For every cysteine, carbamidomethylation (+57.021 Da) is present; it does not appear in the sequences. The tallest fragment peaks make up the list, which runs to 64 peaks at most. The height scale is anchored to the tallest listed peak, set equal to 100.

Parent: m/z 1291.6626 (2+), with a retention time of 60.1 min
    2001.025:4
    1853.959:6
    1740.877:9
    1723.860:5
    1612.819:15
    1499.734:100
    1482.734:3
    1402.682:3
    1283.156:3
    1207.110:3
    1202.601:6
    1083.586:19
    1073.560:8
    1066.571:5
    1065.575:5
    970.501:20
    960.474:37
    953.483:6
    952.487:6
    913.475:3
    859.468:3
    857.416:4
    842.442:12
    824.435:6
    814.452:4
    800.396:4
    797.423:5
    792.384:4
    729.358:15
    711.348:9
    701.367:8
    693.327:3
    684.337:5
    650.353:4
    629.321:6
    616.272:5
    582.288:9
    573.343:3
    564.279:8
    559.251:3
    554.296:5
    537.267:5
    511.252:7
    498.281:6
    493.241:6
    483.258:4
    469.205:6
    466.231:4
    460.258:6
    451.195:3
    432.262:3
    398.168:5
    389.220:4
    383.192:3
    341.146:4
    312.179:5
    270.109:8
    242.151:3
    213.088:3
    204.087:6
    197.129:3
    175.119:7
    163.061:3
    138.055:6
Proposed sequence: LGPDGAAFLQIPAEEIPAYMSVHR, probability 0.99
Precursor error: +4.2 ppm | Matched intensity: 83% | Cleavages seen: 16 of 23 | Protein's organism: Homo sapiens | Residues the ladder does not order: L1-D4, G5-A6, A13-E14, P17-A18, S21-V22
Labelled peaks: y1 = 175.119, int(PD) = 213.088, int(LQ) = 242.151, int(GPD) = 270.109, y2 = 312.179, int(PDGA) = 341.146, b4 = 383.192, int(FLQ) = 389.220, int(AFLQ) = 460.258, a6 = 483.258, b6-H2O = 493.241, y4 = 498.281, b6 = 511.252, a7 = 554.296, int(PDGAAF) = 559.251, b7-H2O = 564.279, b7 = 582.288, y5 = 629.321, y12-NH3^2 = 693.327, a8 = 701.367, b8-H2O = 711.348, b8 = 729.358, y6 = 792.384, a9 = 814.452, b9-H2O = 824.435, b9 = 842.442, b10-H2O = 952.487, b10-NH3 = 953.483, y8 = 960.474, b10 = 970.501, b11-H2O = 1065.575, b11-H2O 13C = 1066.571, y9 = 1073.560, b11 = 1083.586, y10 = 1202.601, prec-NH3^2 = 1283.156, y12 = 1402.682, y13 = 1499.734, y14 = 1612.819, y15-NH3 = 1723.860, y15 = 1740.877, y16 = 1853.959, y17 = 2001.025

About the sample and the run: Organism: Homo sapiens. Proteolytic enzyme: trypsin. Ions fragmented via HCD.